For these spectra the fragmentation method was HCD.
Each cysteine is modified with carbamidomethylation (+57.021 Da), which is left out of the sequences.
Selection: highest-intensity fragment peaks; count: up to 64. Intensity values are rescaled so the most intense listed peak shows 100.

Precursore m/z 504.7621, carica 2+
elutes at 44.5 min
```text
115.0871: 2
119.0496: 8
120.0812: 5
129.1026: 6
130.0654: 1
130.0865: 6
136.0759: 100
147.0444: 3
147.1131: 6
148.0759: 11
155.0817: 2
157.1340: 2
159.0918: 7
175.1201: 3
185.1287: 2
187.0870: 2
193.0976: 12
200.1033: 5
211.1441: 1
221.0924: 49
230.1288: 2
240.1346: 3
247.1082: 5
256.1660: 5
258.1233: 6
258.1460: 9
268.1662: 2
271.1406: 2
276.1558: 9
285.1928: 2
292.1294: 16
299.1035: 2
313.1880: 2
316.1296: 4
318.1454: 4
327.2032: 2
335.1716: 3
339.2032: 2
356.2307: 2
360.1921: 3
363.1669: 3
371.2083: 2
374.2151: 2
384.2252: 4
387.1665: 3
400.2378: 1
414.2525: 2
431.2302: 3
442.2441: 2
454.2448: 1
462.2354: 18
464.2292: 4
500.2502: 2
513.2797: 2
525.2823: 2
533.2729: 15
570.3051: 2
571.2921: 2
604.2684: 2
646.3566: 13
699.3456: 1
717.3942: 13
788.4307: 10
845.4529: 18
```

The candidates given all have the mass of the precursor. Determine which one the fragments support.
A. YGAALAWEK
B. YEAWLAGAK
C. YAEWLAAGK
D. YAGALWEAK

Answer: A

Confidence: almost certain, 99%
Peak assignments:
y1 +K	147.1131
y2 +E	276.1558
y3 +W	462.2354
y4 +A	533.2729
y5 +L	646.3566
y6 +A	717.3942
y7 +A	788.4307
y8 +G	845.4529
b2 +YG	221.0924
b3 +A	292.1294
b4 +A	363.1669
y1-H2O	129.1026
y1-NH3	130.0865
y2-H2O	258.1460
a2	193.0976
a4	335.1716
internal AL-CO	157.1340
internal AL	185.1287
internal GAA	200.1033
internal AW-CO	230.1288
internal AAL	256.1660
internal AW	258.1233
internal GAAL	313.1880
internal WE	316.1296
internal AALA	327.2032
internal LAW	371.2083
internal AWE	387.1665
internal ALAW	442.2441
internal LAWE	500.2502
imm(Y)	136.0759
imm(W)	159.0918